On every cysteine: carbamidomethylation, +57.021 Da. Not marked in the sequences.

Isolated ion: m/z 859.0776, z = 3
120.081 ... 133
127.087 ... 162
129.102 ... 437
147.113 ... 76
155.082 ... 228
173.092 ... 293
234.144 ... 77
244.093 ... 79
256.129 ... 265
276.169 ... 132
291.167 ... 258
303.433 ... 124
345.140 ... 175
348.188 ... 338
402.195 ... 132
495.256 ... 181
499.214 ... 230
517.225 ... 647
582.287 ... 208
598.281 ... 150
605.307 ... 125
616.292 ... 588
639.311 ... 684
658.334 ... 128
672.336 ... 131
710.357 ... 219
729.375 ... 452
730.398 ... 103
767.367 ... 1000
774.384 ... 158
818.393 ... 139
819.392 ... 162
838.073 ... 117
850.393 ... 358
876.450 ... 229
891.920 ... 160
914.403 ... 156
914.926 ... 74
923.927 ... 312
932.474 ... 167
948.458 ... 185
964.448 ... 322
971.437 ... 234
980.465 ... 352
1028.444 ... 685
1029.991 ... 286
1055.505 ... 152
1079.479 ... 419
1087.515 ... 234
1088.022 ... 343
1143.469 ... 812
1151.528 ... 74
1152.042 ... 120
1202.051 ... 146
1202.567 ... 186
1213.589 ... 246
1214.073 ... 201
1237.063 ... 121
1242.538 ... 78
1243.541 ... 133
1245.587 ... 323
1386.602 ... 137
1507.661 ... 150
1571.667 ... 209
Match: no confident match
Observed mass: 2574.211 Da

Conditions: The digest was prepared with trypsin. The fragmentation method was HCD.